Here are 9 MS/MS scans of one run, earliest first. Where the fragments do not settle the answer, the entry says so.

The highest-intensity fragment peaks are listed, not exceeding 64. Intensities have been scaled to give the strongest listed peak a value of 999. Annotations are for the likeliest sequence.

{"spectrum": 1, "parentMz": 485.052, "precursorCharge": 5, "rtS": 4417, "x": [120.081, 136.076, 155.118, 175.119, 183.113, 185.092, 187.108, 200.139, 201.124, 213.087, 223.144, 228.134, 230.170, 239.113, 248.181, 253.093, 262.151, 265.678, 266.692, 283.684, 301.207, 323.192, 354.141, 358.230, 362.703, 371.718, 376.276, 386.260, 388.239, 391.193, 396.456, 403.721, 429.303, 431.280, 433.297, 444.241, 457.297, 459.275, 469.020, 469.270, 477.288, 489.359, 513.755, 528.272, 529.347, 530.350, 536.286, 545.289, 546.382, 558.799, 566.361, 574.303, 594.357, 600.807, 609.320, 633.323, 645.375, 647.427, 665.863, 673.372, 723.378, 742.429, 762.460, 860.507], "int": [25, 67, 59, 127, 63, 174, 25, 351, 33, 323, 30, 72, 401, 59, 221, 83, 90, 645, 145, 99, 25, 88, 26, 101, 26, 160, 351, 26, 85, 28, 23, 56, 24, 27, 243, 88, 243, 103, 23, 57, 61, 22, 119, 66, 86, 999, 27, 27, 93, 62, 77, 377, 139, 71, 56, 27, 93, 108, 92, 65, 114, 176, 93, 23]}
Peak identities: 175.12 [y1 +R], 262.15 [y2 +S], 391.19 [y3 +E], 388.24 [b2 +[+229.1629]-GT], 459.28 [b3 +A], 574.30 [b4 +D], 673.37 [b5 +V], 513.76 [b8^2 +THD], 431.28 [a3], 645.38 [a5], 230.17 [tag ion]
Ranking:
1. [+229.1629]-GTADVTHDLQEM[+15.9949]K[+229.1629]EESR isolated at M+1, 0.75
2. another sequence or form, 0.25

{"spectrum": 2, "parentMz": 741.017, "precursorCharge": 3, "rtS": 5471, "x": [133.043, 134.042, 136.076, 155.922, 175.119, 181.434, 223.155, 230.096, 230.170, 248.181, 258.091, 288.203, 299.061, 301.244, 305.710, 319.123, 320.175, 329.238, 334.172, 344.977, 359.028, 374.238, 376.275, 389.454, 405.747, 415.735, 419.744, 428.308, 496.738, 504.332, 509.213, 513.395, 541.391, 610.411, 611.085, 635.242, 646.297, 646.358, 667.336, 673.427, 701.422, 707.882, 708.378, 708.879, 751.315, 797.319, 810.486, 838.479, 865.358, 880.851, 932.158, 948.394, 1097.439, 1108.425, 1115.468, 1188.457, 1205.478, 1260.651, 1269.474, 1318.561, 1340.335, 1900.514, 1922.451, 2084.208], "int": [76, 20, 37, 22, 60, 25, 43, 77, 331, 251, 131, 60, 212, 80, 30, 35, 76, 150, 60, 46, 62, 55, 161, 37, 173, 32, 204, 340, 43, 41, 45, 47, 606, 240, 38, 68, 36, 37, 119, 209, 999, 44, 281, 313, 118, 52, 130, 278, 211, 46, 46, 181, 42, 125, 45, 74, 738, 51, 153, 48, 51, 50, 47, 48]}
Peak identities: 175.12 [y1 +R], 509.21 [y4 +C[+57.0215]SS], 751.32 [y7 +GGQ], 865.36 [y8 +N], 1269.47 [y11 +PC[+57.0215]M[+15.9949]], 635.24 [y11^2], 329.24 [b1 +[+229.1629]-V], 428.31 [b2 +V], 541.39 [b3 +I], 701.42 [b4 +C[+57.0215]], 838.48 [b5 +H], 419.74 [b5^2], 948.39 [y9-64], 1108.43 [y10-64], 1205.48 [y11-64], 1318.56 [y12-64], 301.24 [a1], 513.40 [a3], 673.43 [a4], 810.49 [a5], 133.04 [imm C(cam)], 230.17 [tag ion]
Ranking:
1. [+229.1629]-VVIC[+57.0215]HLPC[+57.0215]M[+15.9949]NGGQC[+57.0215]SSR isolated at M+1, 0.90
2. [+229.1629]-VVIC[+57.0215]HLP[+15.9949]C[+57.0215]MNGGQC[+57.0215]SSR isolated at M+1, 0.05
Same sequence; the site is what is uncertain.
Bonds covered: 10 of 16

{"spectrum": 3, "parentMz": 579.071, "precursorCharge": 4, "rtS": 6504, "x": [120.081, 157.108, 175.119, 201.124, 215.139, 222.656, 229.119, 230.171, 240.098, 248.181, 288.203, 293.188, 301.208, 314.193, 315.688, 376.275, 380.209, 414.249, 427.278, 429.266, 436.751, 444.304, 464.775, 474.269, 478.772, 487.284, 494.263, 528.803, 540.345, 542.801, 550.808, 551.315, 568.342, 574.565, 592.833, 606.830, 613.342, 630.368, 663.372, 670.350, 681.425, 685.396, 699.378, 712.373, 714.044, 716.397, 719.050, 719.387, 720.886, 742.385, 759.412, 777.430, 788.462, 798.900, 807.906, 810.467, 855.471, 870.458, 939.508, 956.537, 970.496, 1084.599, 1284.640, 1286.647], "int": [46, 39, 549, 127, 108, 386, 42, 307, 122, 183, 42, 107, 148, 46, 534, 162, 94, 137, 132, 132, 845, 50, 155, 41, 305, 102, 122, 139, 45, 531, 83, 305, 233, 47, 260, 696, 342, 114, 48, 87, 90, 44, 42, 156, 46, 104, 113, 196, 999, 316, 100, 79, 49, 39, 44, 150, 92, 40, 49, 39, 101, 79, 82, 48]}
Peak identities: 175.12 [y1 +R], 444.30 [y3 +LR], 222.66 [y3^2], 630.37 [y5 +GE], 315.69 [y5^2], 759.41 [y6 +E], 380.21 [y6^2], 436.75 [y7^2 +I], 494.26 [y8^2 +D], 550.81 [y9^2 +L], 807.91 [y13^2], 301.21 [b1 +[+229.1629]-A], 429.27 [b2 +Q], 293.19 [b3^2 +R], 414.25 [b5^2 +LE], 956.54 [b6 +E], 478.77 [b6^2], 1084.60 [b7 +Q], 542.80 [b7^2], 606.83 [b8^2 +Q], 663.37 [b9^2 +L], 720.89 [b10^2 +D], 777.43 [b11^2 +I], 870.46 [b13^2 +EG], 157.11 [y1-18], 314.19 [y2-17], 427.28 [y3-17], 613.34 [y5-17], 742.39 [y6-17], 855.47 [y7-17], 970.50 [y8-17], 670.35 [y11-17^2], 798.90 [y13-18^2], 568.34 [b3-17], 681.43 [b4-17], 810.47 [b5-17], 939.51 [b6-17], 712.37 [b10-17^2], 574.57 [precursor-17^4], 201.12 [LD-28 internal], 229.12 [LD internal], 230.17 [tag ion], 551.32 [y9^2 13C]
Ranking:
1. [+229.1629]-AQRLEEQQLDIEGELRR isolated at M+1, 0.99
Bonds covered: 15 of 16

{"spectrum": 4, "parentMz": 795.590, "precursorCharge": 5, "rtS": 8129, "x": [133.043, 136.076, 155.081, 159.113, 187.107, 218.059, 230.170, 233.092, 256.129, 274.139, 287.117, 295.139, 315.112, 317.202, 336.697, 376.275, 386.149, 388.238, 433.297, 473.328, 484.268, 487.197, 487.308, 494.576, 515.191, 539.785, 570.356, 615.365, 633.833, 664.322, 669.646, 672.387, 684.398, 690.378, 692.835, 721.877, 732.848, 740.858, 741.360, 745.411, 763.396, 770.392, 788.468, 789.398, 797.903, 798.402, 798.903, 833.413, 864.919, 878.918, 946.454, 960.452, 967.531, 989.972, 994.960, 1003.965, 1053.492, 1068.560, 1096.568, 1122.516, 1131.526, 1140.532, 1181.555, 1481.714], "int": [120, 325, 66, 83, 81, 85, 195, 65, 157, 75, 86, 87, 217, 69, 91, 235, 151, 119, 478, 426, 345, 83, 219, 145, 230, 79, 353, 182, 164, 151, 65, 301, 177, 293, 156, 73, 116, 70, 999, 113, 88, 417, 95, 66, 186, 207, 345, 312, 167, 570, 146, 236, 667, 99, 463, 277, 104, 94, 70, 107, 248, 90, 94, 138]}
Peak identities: 376.28 [y1 +K[+229.1629]], 433.30 [y2 +G], 570.36 [y3 +H], 684.40 [y4 +N], 967.53 [y6 +PW], 484.27 [y6^2], 1096.57 [y7 +E], 664.32 [y9^2 +C[+57.0215]A], 692.84 [y10^2 +G], 1481.71 [y11 +P], 741.36 [y11^2], 494.58 [y11^3], 797.90 [y12^2 +L], 317.20 [b1 +[+229.1629]-S], 388.24 [b2 +A], 487.31 [b3 +V], 615.37 [b4 +Q], 672.39 [b5 +G], 633.83 [b10^2], 690.38 [b11^2 +L], 770.39 [b12^2 +C[+57.0215]], 798.90 [b13^2 +G], 878.92 [b14^2 +C[+57.0215]], 960.45 [b15^2 +Y], 1003.97 [b16^2 +S], 1053.49 [b17^2 +V], 1140.53 [b19^2 +SS], 539.79 [y7-18^2], 732.85 [y11-17^2], 994.96 [b16-18^2], 1131.53 [b19-18^2], 1181.56 [b20-17^2], 155.08 [GP internal], 159.11 [SV-28 internal], 187.11 [SV internal], 218.06 [C[+57.0215]G internal], 256.13 [SVS-18 internal], 274.14 [SVS internal], 315.11 [PGC[+57.0215] internal], 386.15 [PGC[+57.0215]A internal], 515.19 [PGC[+57.0215]AE internal], 133.04 [imm C(cam)], 136.08 [imm Y], 230.17 [tag ion], 798.40 [y12^2 13C]
Ranking:
1. [+229.1629]-SAVQGPPERDLC[+57.0215]GC[+57.0215]YSVSSVLPGC[+57.0215]AEPWNHGK[+229.1629] isolated at M+1, 0.99
Bonds covered: 24 of 31

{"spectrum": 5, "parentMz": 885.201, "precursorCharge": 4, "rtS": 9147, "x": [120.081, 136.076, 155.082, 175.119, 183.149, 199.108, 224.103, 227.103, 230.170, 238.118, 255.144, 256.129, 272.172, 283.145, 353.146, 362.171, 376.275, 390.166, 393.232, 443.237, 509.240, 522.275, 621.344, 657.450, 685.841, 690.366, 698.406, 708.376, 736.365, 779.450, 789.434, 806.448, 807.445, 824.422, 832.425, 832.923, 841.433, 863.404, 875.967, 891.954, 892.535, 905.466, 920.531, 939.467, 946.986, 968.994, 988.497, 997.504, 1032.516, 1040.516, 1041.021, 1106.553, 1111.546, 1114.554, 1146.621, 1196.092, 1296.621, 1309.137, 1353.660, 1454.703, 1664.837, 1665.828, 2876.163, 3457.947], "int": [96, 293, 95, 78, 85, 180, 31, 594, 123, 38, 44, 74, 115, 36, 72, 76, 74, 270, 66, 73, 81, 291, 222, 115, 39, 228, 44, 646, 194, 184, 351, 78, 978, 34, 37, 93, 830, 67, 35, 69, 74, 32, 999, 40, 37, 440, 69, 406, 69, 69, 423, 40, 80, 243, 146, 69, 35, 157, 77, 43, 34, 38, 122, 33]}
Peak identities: 175.12 [y1 +R], 272.17 [y2 +P], 443.24 [y4 +GN], 698.41 [y6 +VR], 685.84 [y13^2], 736.37 [y14^2 +T], 841.43 [y16^2 +PL], 891.95 [y17^2 +T], 968.99 [y19^2 +PG], 997.50 [y20^2 +G], 1041.02 [y21^2 +S], 1114.55 [y22^2 +F], 1196.09 [y23^2 +Y], 1309.14 [y25^2 +PE], 393.23 [b1 +[+229.1629]-Y], 522.28 [b2 +E], 621.34 [b3 +V], 708.38 [b4 +S], 807.45 [b5 +V], 920.53 [b6 +I], 1146.62 [b8 +PE], 255.14 [y2-17], 939.47 [y8-17], 1040.52 [y9-17], 1111.55 [y10-17], 1296.62 [y12-17], 1353.66 [y13-17], 1454.70 [y14-17], 1664.84 [y16-17], 832.43 [y16-18^2], 832.92 [y16-17^2], 988.50 [y20-18^2], 1032.52 [y21-17^2], 690.37 [b4-18], 789.43 [b5-18], 779.45 [a5], 892.54 [a6], 155.08 [GP internal], 199.11 [TP internal], 227.10 [PE internal], 238.12 [PGT-18 internal], 256.13 [PGT internal], 390.17 [PEY internal], 120.08 [imm F], 136.08 [imm Y], 230.17 [tag ion], 1665.83 [y16-17 13C]
Ranking:
1. [+229.1629]-YEVSVIPEYFSGPGTPLTGNAATEEVRGNPR isolated at M+1, 0.99
Bonds covered: 19 of 30

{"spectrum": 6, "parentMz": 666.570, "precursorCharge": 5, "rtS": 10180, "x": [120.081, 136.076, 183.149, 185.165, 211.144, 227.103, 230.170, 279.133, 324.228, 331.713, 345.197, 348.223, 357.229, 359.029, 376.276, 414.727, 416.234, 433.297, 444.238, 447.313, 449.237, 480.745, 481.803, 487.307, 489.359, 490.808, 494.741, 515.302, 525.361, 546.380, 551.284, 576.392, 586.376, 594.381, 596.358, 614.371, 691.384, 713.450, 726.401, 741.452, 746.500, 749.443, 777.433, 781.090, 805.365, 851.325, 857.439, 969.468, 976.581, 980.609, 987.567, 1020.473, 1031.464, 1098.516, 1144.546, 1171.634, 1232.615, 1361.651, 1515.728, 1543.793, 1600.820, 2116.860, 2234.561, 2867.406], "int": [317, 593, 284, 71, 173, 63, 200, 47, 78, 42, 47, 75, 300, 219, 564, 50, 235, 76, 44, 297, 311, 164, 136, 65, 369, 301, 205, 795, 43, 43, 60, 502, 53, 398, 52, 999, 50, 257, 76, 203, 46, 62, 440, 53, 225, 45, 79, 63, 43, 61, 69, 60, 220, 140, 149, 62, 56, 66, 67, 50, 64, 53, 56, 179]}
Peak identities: 376.28 [y1 +K[+229.1629]], 489.36 [y2 +L], 576.39 [y3 +S], 713.45 [y4 +H], 357.23 [y4^2], 980.61 [y7 +PGI], 490.81 [y7^2], 781.09 [y18^3], 345.20 [b1 +[+229.1629]-D], 416.23 [b2 +A], 515.30 [b3 +V], 614.37 [b4 +V], 777.43 [b5 +Y], 987.57 [b7 +PI], 348.22 [y4-18^2], 481.80 [y7-18^2], 596.36 [b4-18], 487.31 [a3], 586.38 [a4], 749.44 [a5], 183.15 [PI-28 internal], 211.14 [PI internal], 227.10 [EP internal], 324.23 [PIL internal], 120.08 [imm F], 136.08 [imm Y], 230.17 [tag ion]
Ranking:
1. [+229.1629]-DAVVYPILVEFTREVEEEPGIHSLK[+229.1629] isolated at M+1, 0.90
Bonds covered: 11 of 24

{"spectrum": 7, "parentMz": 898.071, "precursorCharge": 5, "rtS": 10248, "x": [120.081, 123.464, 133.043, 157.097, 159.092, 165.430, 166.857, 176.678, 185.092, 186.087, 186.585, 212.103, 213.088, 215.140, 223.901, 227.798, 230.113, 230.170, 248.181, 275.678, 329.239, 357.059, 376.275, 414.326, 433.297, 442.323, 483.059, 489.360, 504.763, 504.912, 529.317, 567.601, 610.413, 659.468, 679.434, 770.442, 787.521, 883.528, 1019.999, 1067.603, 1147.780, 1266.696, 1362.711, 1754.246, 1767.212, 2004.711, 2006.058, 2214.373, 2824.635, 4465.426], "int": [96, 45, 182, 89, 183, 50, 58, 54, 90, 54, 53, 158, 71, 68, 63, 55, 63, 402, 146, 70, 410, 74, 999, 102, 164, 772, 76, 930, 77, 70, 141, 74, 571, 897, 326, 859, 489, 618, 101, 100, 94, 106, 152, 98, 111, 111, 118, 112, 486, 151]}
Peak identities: 376.28 [y1 +K[+229.1629]], 489.36 [y2 +L], 659.47 [y4 +GL], 787.52 [y6 +GA], 329.24 [b1 +[+229.1629]-V], 442.32 [b2 +I], 610.41 [b4 +PA], 770.44 [b5 +C[+57.0215]], 883.53 [b6 +L], 1067.60 [b8 +PS], 414.33 [a2], 157.10 [PS-28 internal], 185.09 [PS internal], 186.09 [QG internal], 212.10 [PN internal], 215.14 [IT internal], 230.11 [TQ internal], 120.08 [imm F], 133.04 [imm C(cam)], 159.09 [imm W], 230.17 [tag ion]
Ranking:
1. [+229.1629]-VIPAC[+57.0215]LPSPNYVVADRTEC[+57.0215]FITGWGETQGTFGAGLLK[+229.1629] isolated at M+3, 0.80
2. [+229.1629]-VIPAC[+57.0215]LPSPN[+0.9840]YVVADRTEC[+57.0215]FITGWGETQGTFGAGLLK[+229.1629] isolated at M+2, 0.05
3. another sequence or form, 0.15
The 1 Da shift has two readings: isotope or deamidation.

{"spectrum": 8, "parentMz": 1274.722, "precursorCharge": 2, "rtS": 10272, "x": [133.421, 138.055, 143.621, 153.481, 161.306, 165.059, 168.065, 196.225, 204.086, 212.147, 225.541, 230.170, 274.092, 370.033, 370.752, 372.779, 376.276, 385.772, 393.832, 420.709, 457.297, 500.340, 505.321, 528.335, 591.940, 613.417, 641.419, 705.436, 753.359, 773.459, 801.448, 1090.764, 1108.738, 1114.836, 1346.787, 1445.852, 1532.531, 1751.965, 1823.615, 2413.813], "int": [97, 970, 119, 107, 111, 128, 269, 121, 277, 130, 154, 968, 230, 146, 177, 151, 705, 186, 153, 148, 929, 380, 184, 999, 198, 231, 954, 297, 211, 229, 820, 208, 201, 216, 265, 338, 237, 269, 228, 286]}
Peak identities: 376.28 [y1 +K[+229.1629]], 505.32 [y2 +E], 705.44 [y4 +SI], 1346.79 [y10], 1445.85 [y11 +V], 457.30 [b2 +[+229.1629]-LN], 528.34 [b3 +A], 641.42 [b4 +I], 801.45 [b5 +C[+57.0215]], 500.34 [a3], 773.46 [a5], 230.17 [tag ion]
Ranking:
1. [+229.1629]-LNAIC[+57.0215]PGFVNTAILESIEK[+229.1629] isolated at M+1, 0.99
Bonds covered: 9 of 18

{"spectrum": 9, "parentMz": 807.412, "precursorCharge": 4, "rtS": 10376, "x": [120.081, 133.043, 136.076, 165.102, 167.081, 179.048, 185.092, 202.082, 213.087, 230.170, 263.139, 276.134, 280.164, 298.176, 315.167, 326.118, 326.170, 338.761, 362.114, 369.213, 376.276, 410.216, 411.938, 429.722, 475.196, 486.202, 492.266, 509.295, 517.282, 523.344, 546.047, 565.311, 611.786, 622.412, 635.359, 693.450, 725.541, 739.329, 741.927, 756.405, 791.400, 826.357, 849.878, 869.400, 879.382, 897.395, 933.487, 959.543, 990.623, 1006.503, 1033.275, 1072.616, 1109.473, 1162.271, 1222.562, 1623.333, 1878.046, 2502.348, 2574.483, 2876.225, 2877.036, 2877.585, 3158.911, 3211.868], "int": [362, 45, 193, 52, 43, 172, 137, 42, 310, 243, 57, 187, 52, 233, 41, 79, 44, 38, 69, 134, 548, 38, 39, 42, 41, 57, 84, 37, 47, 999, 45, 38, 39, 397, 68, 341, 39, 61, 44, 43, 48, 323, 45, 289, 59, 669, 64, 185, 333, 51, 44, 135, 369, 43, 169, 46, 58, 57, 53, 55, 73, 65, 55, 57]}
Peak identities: 376.28 [y1 +K[+229.1629]], 523.34 [y2 +F], 622.41 [y3 +V], 693.45 [y4 +A], 990.62 [y7 +PSL], 492.27 [b2 +[+229.1629]-FD], 739.33 [b4 +C[+57.0215]S], 826.36 [b5 +S], 897.40 [b6 +A], 1109.47 [b8 +PD], 1222.56 [b9 +I], 879.38 [b6-18], 869.40 [a6], 167.08 [PS-18 internal], 185.09 [PS internal], 202.08 [SN internal], 213.09 [PD internal], 263.14 [YV internal], 276.13 [FQ internal], 280.16 [PSL-18 internal], 298.18 [PSL internal], 315.17 [SNL internal], 326.17 [PDI internal], 362.11 [C[+57.0215]SN internal], 369.21 [PSLA internal], 475.20 [IC[+57.0215]SN internal], 486.20 [PDIC[+57.0215] internal], 120.08 [imm F], 133.04 [imm C(cam)], 136.08 [imm Y], 230.17 [tag ion]
Ranking:
1. [+229.1629]-FDC[+57.0215]SSAPDIC[+57.0215]SNLYVFQPSLAVFK[+229.1629] isolated at M+3, 0.85
2. another sequence or form, 0.15
Bonds covered: 11 of 23

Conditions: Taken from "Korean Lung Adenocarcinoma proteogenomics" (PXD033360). Source organism: Homo sapiens. Sample conditions: material: lung tissue; clinical group: never-smoker lung adenocarcinoma without EGFR or ALK alteration; extract: tryptic peptides, high-pH reversed-phase fraction, global proteome; fraction: 12. Enzyme: trypsin. Mass spectrometer: Q Exactive. Fragmentation method: HCD.